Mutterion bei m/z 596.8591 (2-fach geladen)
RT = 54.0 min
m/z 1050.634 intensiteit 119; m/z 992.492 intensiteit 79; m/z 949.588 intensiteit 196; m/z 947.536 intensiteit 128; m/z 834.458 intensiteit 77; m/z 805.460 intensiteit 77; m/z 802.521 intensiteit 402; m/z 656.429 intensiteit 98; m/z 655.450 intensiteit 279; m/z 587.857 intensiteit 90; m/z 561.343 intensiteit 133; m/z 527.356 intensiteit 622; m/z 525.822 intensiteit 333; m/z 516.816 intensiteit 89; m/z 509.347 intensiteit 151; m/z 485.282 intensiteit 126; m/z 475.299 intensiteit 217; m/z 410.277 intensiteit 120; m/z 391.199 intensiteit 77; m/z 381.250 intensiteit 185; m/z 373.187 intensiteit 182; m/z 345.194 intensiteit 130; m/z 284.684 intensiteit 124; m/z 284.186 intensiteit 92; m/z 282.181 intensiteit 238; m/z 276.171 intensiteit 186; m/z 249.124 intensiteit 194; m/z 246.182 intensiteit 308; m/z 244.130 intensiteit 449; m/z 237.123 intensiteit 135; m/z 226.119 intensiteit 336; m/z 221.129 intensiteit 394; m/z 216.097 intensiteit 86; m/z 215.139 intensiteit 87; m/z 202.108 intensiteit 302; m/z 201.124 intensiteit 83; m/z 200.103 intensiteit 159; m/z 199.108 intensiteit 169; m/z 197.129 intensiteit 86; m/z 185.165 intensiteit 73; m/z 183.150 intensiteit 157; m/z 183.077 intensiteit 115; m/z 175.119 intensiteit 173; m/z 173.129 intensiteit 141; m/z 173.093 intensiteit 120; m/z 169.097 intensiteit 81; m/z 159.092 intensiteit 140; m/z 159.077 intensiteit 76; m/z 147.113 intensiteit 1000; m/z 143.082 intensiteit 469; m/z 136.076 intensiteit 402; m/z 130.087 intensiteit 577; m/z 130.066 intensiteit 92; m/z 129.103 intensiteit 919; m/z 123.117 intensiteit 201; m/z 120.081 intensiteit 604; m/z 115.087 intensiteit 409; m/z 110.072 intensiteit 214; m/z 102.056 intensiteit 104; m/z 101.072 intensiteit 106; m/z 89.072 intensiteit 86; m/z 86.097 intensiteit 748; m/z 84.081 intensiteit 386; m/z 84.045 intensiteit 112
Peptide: AATFFKPALVK
Confidence: 99%
Modified residues: none; Molecular formula: C59H93N13O13; Precursor mass error: +1.7 ppm; Matched intensity: 72%; Backbone bonds with an ion: 9 of 10; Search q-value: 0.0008; Protein: Uncharacterized protein (Esi_0283_0013, D8LK88); Species: Ectocarpus siliculosus; Order not fixed by the main ion series: P7-A8
Labelled peaks: y1 (147.113), y2 (246.182), y5 (527.356), y6 (655.450), y7 (802.521), y8 (949.588), y8(2+) (475.299), y9 (1050.634), y9(2+) (525.822), y10(2+) (561.343), b2 (143.082), b3 (244.130), b4 (391.199), b8 (834.458), b9 (947.536), y1-H2O (129.103), y1-NH3 (130.087), y9-H2O(2+) (516.816), b3-H2O (226.119), b4-H2O (373.187), a2 (115.087), prec-H2O(2+) (587.857), PA internal (169.097), AT internal (173.093), TF-CO internal (221.129), TF internal (249.124), FK internal (276.171), PAL internal (282.181), PALV internal (381.250), KPAL internal (410.277), Imm-K-NH3 (84.081), Imm-L/I (86.097), Imm-F (120.081)

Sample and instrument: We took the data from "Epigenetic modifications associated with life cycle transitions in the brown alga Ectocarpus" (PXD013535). Material from Ectocarpus siliculosus was analysed. Sample details: strain: Ec32; material: histones from isolated nuclei; extract: acid-extracted histones, SDS-PAGE gel band, protease digest. The protease here was trypsin. Data were collected with HCD fragmentation on Q Exactive HF-X.